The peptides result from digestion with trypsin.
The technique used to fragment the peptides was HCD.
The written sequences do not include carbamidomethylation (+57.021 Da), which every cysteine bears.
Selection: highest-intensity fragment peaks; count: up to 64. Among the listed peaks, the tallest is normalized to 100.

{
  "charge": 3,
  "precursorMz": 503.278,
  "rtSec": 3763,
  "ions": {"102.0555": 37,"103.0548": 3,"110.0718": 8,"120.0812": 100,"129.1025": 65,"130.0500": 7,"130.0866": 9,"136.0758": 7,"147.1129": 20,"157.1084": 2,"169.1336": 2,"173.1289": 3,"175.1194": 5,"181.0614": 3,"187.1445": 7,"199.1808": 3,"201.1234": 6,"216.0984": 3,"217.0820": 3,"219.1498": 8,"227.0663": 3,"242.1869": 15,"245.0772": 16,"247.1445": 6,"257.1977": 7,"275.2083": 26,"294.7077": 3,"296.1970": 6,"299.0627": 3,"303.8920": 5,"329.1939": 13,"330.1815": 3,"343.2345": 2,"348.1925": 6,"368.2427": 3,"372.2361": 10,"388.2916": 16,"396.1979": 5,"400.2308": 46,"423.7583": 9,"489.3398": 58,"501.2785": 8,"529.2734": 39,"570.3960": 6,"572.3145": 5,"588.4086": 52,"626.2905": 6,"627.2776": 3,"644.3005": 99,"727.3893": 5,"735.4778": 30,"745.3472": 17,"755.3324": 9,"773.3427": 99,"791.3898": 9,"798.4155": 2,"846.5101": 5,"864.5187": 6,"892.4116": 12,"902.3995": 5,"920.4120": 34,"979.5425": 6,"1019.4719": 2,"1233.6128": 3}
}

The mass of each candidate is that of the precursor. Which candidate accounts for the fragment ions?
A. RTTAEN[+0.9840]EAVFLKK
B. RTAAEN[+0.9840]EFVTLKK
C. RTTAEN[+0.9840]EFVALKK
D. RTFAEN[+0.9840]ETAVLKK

RTAAEN[+0.9840]EFVTLKK, option B. Matches among the b and y ions: 4 for A, 18 for B, 4 for C and 4 for D.

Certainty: 99%
Fragment ions: immonium F 120.0812; b7 773.3427; b6 644.3005; y1-H2O 129.1025; y4 489.3398; y5 588.4086; b4 400.2308; b5 529.2734; immonium E 102.0555; b8 920.4120; y6 735.4778; y2 275.2083; y1 147.1129; a7 745.3472; EN[+0.9840] internal 245.0772; y3 388.2916; LK internal 242.1869; b3 329.1939; a8 892.4116; a4 372.2361; b7-H2O 755.3324; y1-NH3 130.0866; y7-H2O++ 423.7583; FV-CO internal 219.1498; a5 501.2785; y2-H2O 257.1977; FVT internal 348.1925; y8 979.5425; y7 864.5187; FV internal 247.1445; y5-H2O 570.3960; VT internal 201.1234; b6-H2O 626.2905; b8-H2O 902.3995; y7-H2O 846.5101; y6++ 368.2427; VT-CO internal 173.1289; EN[+0.9840]-CO internal 217.0820; EN[+0.9840]-H2O internal 227.0663; y5++ 294.7077; FVT-H2O internal 330.1815; b11 1233.6128; b6-NH3 627.2776; b9 1019.4719; TLK internal 343.2345